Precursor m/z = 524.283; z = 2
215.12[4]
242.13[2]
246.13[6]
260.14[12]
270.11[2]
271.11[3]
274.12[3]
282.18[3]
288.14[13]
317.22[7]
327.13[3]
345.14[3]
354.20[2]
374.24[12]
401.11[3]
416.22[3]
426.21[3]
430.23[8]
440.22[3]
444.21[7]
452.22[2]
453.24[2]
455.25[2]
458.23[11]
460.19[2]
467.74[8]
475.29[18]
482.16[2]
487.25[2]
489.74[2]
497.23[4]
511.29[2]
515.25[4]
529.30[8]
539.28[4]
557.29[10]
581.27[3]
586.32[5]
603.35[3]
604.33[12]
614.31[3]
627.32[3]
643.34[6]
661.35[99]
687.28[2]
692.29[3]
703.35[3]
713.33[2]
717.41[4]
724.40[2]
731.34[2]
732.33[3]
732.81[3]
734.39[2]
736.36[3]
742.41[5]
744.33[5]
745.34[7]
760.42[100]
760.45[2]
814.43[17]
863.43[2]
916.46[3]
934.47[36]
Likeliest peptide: LC(+71.04)VGETGIGK (confidence 50%) / LC(+71.04)VGETGLGK (confidence 50%)
Observed mass: 1046.551 Da
What each peak is for the first candidate: 246.13 = int. C(+71.04)V-CO; 260.14 = a2; 274.12 = int. C(+71.04)V; 288.14 = b2; 317.22 = y3; 345.14 = int. GETG; 374.24 = y4; 460.19 = int. C(+71.04)VGE; 467.74 = y9^2; 475.29 = y5; 586.32 = y6-H2O; 604.33 = y6; 643.34 = y7-H2O; 661.35 = y7; 703.35 = a7; 713.33 = b7-H2O; 731.34 = b7; 742.41 = y8-H2O; 760.42 = y8; 916.46 = y9-H2O; 934.47 = y9

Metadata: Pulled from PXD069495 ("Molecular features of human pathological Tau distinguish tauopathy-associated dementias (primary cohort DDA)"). The origin of the sample is Homo sapiens. Recorded for this sample: material: cerebral cortex; clinical group: chronic traumatic encephalopathy; extract: sarkosyl-insoluble fraction. Enzyme used for proteolysis: trypsin. Acquired on timsTOF Pro.